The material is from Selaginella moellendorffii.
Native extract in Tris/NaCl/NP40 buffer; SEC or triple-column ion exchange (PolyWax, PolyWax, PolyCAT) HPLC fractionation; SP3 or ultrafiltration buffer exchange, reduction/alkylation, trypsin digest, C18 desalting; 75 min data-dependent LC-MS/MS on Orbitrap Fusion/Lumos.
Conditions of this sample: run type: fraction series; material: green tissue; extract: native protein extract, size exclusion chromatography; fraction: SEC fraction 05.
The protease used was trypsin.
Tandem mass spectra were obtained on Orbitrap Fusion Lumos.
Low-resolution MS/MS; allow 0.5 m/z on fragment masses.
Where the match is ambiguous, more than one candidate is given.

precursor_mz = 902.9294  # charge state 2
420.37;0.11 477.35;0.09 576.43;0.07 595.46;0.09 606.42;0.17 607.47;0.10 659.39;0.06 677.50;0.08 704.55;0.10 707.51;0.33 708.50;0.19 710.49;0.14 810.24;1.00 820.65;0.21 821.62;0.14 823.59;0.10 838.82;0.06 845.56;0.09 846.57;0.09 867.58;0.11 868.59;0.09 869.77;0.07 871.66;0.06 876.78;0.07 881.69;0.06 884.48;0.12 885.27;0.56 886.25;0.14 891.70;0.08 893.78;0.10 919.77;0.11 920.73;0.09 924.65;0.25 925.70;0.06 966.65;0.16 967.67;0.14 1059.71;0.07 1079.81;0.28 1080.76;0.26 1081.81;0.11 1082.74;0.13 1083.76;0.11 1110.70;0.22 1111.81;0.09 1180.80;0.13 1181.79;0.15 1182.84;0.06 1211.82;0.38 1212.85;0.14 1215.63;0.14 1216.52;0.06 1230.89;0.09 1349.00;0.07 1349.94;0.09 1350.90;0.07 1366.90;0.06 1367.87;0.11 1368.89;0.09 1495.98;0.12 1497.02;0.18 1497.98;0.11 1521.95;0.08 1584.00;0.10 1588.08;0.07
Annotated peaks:
595.46  y5
710.49  y6 +D
823.59  y7 +L
924.65  y8 +T
1110.70  y9 +W
1211.82  y10 +T
606.42  y10^2
1367.87  y12 +GV
1521.95  y14 +PG
810.24  y15^2 +P
838.82  y16^2 +G
881.69  b9
420.37  b5-H2O
477.35  b6-H2O
576.43  b7-H2O
677.50  b8-H2O
925.70  y8+i
1111.81  y9+i
1212.85  y10+i
1368.89  y12+i
Proposed peptide: EGPPGGVTWTLDSFADR
Confidence: high, 99%
Competing matches: none
Modifications: none; Chemical formula: C80H117N21O27; Share of listed intensity explained: 37%; Cleavages seen: 10 of 16; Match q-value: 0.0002; From protein: GS catalytic domain-containing protein (SELMODRAFT_73896, D8QQS3); Location: 141-157; Organism: Selaginella moellendorffii; Order taken from the database: P4-G5, G6-V7, S13-R17